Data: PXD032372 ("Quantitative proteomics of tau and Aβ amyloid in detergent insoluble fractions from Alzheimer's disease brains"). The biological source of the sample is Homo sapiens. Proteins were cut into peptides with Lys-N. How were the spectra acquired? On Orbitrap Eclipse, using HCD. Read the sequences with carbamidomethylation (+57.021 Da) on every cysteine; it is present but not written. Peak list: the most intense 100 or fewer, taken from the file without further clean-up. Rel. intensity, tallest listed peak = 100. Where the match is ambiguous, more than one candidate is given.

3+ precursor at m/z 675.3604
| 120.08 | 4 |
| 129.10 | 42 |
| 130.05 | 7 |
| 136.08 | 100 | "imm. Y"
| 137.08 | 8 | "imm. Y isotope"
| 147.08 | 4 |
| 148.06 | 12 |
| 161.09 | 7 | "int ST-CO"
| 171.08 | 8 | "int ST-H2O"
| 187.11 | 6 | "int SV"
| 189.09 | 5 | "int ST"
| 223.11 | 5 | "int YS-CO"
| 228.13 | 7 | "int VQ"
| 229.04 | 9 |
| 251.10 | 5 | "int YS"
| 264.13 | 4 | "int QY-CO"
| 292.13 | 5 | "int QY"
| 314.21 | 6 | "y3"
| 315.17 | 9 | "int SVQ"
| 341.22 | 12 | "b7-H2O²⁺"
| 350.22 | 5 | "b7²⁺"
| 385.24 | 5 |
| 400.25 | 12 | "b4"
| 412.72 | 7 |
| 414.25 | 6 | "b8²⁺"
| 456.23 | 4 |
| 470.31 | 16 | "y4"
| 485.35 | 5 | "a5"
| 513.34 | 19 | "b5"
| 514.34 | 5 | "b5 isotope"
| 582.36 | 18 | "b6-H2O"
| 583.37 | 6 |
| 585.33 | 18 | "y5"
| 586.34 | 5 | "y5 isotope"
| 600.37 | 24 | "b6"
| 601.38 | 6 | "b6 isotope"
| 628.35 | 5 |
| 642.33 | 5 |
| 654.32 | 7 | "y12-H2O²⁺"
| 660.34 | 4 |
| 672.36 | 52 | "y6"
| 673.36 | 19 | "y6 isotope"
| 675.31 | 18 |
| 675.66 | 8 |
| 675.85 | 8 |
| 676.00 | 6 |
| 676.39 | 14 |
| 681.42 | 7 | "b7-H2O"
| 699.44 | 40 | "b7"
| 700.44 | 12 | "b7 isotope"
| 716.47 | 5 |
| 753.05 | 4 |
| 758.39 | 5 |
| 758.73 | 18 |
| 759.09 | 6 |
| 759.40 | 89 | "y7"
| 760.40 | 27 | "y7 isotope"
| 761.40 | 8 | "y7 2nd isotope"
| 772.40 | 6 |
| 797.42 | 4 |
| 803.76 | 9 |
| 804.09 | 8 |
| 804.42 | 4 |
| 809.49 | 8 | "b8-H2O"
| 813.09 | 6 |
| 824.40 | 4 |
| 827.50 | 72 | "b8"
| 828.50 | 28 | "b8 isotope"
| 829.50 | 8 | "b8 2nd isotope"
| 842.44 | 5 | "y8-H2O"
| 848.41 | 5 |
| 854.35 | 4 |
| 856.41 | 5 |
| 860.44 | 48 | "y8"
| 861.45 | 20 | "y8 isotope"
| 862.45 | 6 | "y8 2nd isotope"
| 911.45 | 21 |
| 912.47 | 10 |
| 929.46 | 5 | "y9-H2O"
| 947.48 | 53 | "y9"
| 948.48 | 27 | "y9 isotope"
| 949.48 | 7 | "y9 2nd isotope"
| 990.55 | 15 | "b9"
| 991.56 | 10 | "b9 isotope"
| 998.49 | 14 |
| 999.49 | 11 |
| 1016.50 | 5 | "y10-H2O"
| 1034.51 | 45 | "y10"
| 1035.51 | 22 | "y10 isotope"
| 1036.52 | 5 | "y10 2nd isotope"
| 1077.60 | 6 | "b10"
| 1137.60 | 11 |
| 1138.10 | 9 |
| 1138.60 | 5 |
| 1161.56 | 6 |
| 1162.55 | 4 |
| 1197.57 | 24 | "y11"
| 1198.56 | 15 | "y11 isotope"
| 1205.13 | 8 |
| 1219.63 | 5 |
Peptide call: KSALLSVQYSSTSSDRPVV - 0.99
Molecular formula: C87H146N24O31 | Calculated mass: 2023.0586 Da | Precursor error: +0.4 ppm | Bonds covered: 13 of 18 | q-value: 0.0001 | Source protein: Hepatic and glial cell adhesion molecule (HEPACAM, Q14CZ8) | Residues: 49-67 | Neutral mass: 2023.059 Da